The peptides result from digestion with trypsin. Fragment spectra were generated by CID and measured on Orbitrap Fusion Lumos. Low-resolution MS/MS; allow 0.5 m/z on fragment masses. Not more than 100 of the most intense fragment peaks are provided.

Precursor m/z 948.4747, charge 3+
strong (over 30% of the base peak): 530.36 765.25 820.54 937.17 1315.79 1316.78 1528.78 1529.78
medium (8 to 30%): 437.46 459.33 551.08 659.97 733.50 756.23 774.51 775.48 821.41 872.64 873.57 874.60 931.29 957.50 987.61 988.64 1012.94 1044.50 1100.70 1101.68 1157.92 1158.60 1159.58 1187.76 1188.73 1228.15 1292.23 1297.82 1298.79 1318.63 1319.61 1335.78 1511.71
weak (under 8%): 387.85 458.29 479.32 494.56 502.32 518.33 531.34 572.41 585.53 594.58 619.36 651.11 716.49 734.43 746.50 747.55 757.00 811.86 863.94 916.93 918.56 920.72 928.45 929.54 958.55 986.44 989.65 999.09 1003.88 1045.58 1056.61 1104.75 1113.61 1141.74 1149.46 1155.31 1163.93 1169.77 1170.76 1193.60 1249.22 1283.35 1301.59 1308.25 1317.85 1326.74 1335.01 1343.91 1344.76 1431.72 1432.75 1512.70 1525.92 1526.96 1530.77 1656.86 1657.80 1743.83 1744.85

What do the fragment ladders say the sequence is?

Precursor m/z 948.4747, charge 3+, neutral mass 2842.402 Da.

y ladder (C-terminus first), start = water + proton (19.018):
y? 518.33: +499.31 = unidentified residues
y? 619.36: +101.03 = T
y? 733.50: +114.14 = N
y? 820.54: +87.04 = S
y? 957.50: +136.96 = H
y? 1044.50: +87.00 = S
y? 1158.60: +114.10 = N
y? 1318.63: +160.03 = C(+57.02)
y? 1431.72: +113.09 = L/I
y? 1528.78: +97.06 = P
y? 1656.86: +128.08 = Q
y? 1743.83: +86.97 = S
Remainder from the last y ion to MH+: 1099.58 = unidentified residues

b ladder as read from the N-terminus, with a proton (1.007) as the base:
b2 459.33: +458.32 = possibly D + N, or Q + T, after taking off the terminal +229.16 (order not shown)
b3 530.36: +71.03 = A
b5 774.51: +244.15 = possibly D + E, or F + P, or L/I + M, or M(+15.99) + P (order not shown)
b6 873.57: +99.06 = V
b7 987.61: +114.04 = N
b8 1100.70: +113.09 = L/I
b9 1187.76: +87.06 = S
b10 1315.79: +128.03 = Q
b12 1525.92: +210.13 = possibly L/I + P (order not shown)

These steps get as far as [gap 458.32]A[gap 244.15]VNLSQPLC[Carbamidomethyl]NSHSNT[gap 499.31], leaving the gaps open. Any L could be I.

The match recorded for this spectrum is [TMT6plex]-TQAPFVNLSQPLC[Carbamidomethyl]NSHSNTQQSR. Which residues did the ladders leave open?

[TMT6plex]-TQ accounts for the 458.32 gap (calc. 458.269).
PF accounts for the 244.15 gap (calc. 244.121).
QQSR accounts for the 499.31 gap (calc. 499.250).
Whole peptide: calculated 2842.398 Da, measured 2842.402.

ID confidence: confident
Annotation: 518.33 (y4), 619.36 (y5), 733.50 (y6), 820.54 (y7), 957.50 (y8), 479.32 (y8²⁺), 1044.50 (y9), 1158.60 (y10), 1318.63 (y11), 659.97 (y11²⁺), 1431.72 (y12), 1528.78 (y13), 765.25 (y13²⁺), 1656.86 (y14), 1743.83 (y15), 872.64 (y15²⁺), 1157.92 (y20²⁺), 459.33 (b2), 530.36 (b3), 774.51 (b5), 873.57 (b6), 437.46 (b6²⁺), 987.61 (b7), 1100.70 (b8), 551.08 (b8²⁺), 1187.76 (b9), 1315.79 (b10), 1525.92 (b12), 1012.94 (b16²⁺), 1301.59 (y11-NH3), 1511.71 (y13-NH3), 1169.77 (b9-H2O), 1170.76 (b9-NH3), 1297.82 (b10-H2O), 502.32 (a3), 746.50 (a5), 531.34 (b3 iso1), 734.43 (y6 iso1), 775.48 (b5 iso1), 821.41 (y7 iso1), 874.60 (b6 iso1), 958.55 (y8 iso1), 988.64 (b7 iso1), 1045.58 (y9 iso1), 1101.68 (b8 iso1), 1159.58 (y10 iso1), 1188.73 (b9 iso1), 1316.78 (b10 iso1), 1319.61 (y11 iso1), 1432.75 (y12 iso1), 1512.70 (y13-NH3 iso1), 1526.96 (b12 iso1), 1529.78 (y13 iso1), 1744.85 (y15 iso1)